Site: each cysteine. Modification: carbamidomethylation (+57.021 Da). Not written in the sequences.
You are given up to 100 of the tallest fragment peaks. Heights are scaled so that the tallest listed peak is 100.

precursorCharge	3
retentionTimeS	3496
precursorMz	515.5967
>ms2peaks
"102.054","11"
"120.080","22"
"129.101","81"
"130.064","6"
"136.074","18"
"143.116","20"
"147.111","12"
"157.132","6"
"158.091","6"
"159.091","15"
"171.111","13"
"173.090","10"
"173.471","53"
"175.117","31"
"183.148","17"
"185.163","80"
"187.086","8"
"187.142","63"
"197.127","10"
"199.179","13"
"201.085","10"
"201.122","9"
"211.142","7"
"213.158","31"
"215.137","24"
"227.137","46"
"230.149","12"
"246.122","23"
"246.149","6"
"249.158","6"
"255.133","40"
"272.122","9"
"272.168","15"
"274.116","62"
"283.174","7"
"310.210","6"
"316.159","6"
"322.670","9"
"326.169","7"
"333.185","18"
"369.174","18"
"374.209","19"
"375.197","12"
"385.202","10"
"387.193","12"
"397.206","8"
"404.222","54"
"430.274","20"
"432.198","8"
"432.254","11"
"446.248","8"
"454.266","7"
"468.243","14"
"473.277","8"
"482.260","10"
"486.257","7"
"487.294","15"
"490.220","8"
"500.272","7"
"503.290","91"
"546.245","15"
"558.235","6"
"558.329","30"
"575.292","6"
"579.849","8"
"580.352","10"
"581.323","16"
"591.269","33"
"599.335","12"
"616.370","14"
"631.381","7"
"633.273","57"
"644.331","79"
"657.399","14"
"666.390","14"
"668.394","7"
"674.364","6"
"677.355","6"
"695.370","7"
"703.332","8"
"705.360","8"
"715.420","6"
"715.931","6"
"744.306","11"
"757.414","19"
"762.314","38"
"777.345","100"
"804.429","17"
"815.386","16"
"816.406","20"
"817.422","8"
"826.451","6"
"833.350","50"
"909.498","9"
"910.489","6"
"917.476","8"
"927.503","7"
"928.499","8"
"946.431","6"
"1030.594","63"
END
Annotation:
102.05	Imm-E
158.09	y1-NH3
175.12	y1
185.16	a2
213.16	b2
272.17	y2
385.20	b4
432.20	y3
546.25	y4
581.32	b6-H2O
599.34	b6
633.27	y5
744.31	y6-H2O
762.31	y6
833.35	y7
946.43	y8
Proposed peptides:
#1 LVGDITIAESNCPR (confidence 0.98)
Mods: only the fixed ones
Chemical formula: C64H109N19O23S
Monoisotopic mass: 1543.7664 Da
Explained intensity: 20%
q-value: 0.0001
Observed mass: 1543.768 Da
Residues whose order the peaks leave open: L1-V2, G3-D4, I5-T6

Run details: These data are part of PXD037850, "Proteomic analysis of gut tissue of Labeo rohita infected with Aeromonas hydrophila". The specimen is from Labeo rohita. Sample details: material: intestine tissue; treatment: vehicle (PBS injection); time: 48 hours post infection. The digesting enzyme was trypsin. Acquisition: HCD on Orbitrap Fusion.